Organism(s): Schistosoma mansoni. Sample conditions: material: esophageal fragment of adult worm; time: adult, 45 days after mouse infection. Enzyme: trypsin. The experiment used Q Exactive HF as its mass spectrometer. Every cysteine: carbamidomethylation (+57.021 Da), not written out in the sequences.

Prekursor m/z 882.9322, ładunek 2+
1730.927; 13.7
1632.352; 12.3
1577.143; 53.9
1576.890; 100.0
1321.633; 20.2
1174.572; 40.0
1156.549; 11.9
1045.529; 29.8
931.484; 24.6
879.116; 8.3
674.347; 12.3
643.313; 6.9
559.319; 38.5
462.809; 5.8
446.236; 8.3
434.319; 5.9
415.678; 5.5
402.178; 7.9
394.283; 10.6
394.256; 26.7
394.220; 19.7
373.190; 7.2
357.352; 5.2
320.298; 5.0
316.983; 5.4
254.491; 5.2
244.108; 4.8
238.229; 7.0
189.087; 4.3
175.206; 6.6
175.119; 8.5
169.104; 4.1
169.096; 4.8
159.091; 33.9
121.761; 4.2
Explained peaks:
1174.572 y11
559.319 y5
159.091 immonium W
1045.529 y10
931.484 y9
1321.633 y12
674.347 y6
1156.549 y11-18
175.119 y1
446.236 y4
244.108 GW internal
Best candidate: IGWSFENGSLDLGVDR 0.99
Formula: C78H117N21O26 | Theoretical neutral mass: 1763.8479 Da | Precursor error: +1.1 ppm | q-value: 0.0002